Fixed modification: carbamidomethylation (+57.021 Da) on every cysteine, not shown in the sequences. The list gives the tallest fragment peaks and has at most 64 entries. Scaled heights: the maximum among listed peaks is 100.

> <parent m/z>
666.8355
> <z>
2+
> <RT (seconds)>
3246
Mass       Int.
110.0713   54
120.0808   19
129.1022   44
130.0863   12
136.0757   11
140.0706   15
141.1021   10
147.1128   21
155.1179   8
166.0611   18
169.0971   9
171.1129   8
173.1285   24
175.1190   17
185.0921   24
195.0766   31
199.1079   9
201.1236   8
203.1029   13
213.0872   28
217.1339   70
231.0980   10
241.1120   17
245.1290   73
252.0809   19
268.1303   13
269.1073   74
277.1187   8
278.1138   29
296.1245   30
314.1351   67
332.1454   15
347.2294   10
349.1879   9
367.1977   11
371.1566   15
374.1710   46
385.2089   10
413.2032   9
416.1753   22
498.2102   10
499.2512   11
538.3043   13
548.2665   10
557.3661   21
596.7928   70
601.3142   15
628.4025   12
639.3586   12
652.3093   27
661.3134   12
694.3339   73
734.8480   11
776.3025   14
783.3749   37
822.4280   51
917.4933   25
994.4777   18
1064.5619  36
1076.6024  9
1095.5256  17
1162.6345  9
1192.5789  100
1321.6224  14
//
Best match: MHFSSDAPLSIK
Match confidence: 99%
Mods: none
Theoretical neutral mass: 1331.6544 Da
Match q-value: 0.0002
Protein match: Chaperone protein HtpG (htpG, A0A857DKR0)
Location: 259-270
Fragment matches: y1+ 147.1128, y3+ 347.2294, y5+ 557.3661, y6+ 628.4025, y9+ 917.4933, y10+ 1064.5619, y11++ 601.3142, b2+ 269.1073, b3+ 416.1753, b7+ 776.3025, y1-H2O+ 129.1022, y1-NH3+ 130.0863, a2+ 241.1120, internal SDAP 371.1566, Imm-H 110.0713, Imm-F 120.0808
Looks chimeric with: ETTVPFQPTGDKPVYCR, charge 3, m/z 665.66; its peaks: y1+ 175.1190, b2+ 231.0980, b3+ 332.1454, y3+ 498.2102, y5+ 694.3339, y6+ 822.4280, y8+ 994.4777, y9+ 1095.5256, y10+ 1192.5789

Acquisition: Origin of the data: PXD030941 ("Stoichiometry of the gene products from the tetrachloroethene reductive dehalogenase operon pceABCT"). The sample was prepared from Dehalobacter restrictus. The digestion used trypsin. Fragmentation by HCD; spectra measured on Orbitrap Exploris 480.